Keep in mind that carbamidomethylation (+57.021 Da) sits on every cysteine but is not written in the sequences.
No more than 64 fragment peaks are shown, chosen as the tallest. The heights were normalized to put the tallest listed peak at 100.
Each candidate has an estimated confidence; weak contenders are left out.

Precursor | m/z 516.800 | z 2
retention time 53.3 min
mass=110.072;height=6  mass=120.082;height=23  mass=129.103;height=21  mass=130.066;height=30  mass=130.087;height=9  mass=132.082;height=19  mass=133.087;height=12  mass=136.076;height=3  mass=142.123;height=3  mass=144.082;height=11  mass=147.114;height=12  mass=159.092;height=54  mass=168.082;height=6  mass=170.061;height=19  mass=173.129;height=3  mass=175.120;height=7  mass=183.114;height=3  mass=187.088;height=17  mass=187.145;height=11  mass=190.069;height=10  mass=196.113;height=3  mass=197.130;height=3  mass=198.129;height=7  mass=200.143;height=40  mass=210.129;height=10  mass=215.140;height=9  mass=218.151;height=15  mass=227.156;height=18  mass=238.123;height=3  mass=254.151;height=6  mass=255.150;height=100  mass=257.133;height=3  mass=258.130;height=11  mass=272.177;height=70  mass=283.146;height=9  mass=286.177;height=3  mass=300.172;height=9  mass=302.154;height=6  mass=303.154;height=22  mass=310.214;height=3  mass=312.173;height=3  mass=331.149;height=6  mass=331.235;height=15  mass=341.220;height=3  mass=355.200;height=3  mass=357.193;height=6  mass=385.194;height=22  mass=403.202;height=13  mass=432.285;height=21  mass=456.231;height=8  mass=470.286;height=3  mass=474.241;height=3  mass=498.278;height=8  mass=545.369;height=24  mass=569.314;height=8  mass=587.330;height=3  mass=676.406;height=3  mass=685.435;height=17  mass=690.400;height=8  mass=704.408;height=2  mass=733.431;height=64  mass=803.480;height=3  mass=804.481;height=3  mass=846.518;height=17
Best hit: WLGMITLAK
Confidence in the match: firm, 99%
Mods: none
Intensity explained: 41%
Cleavages seen: 8 of 8
Protein match: CCR4-NOT transcription complex subunit 1 (CNOT1, A5YKK6)
Residues: 1198-1206
Species: Homo sapiens
Observed mass: 1031.585 Da
Annotation:
mass=110.072;height=6 [unknown]  mass=120.082;height=23 [unknown]  mass=129.103;height=21 [y1-18]  mass=130.066;height=30 [unknown]  mass=130.087;height=9 [y1-17]  mass=132.082;height=19 [unknown]  mass=133.087;height=12 [unknown]  mass=136.076;height=3 [unknown]  mass=142.123;height=3 [unknown]  mass=144.082;height=11 [unknown]  mass=147.114;height=12 [y1]  mass=159.092;height=54 [imm W]  mass=168.082;height=6 [unknown]  mass=170.061;height=19 [unknown]  mass=173.129;height=3 [unknown]  mass=175.120;height=7 [unknown]  mass=183.114;height=3 [unknown]  mass=187.088;height=17 [unknown]  mass=187.145;height=11 [unknown]  mass=190.069;height=10 [unknown]  mass=196.113;height=3 [unknown]  mass=197.130;height=3 [unknown]  mass=198.129;height=7 [unknown]  mass=200.143;height=40 [unknown]  mass=210.129;height=10 [unknown]  mass=215.140;height=9 [unknown]  mass=218.151;height=15 [y2]  mass=227.156;height=18 [unknown]  mass=238.123;height=3 [unknown]  mass=254.151;height=6 [unknown]  mass=255.150;height=100 [unknown]  mass=257.133;height=3 [unknown]  mass=258.130;height=11 [unknown]  mass=272.177;height=70 [a2]  mass=283.146;height=9 [unknown]  mass=286.177;height=3 [internal-TLA]  mass=300.172;height=9 [b2]  mass=302.154;height=6 [internal-LGM]  mass=303.154;height=22 [unknown]  mass=310.214;height=3 [unknown]  mass=312.173;height=3 [unknown]  mass=331.149;height=6 [unknown]  mass=331.235;height=15 [y3]  mass=341.220;height=3 [unknown]  mass=355.200;height=3 [unknown]  mass=357.193;height=6 [b3]  mass=385.194;height=22 [unknown]  mass=403.202;height=13 [internal-GMIT]  mass=432.285;height=21 [y4]  mass=456.231;height=8 [unknown]  mass=470.286;height=3 [unknown]  mass=474.241;height=3 [unknown]  mass=498.278;height=8 [unknown]  mass=545.369;height=24 [y5]  mass=569.314;height=8 [unknown]  mass=587.330;height=3 [unknown]  mass=676.406;height=3 [y6]  mass=685.435;height=17 [unknown]  mass=690.400;height=8 [unknown]  mass=704.408;height=2 [unknown]  mass=733.431;height=64 [y7]  mass=803.480;height=3 [unknown]  mass=804.481;height=3 [unknown]  mass=846.518;height=17 [y8]

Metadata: The specimen is from Homo sapiens. Spectra were acquired by HCD fragmentation.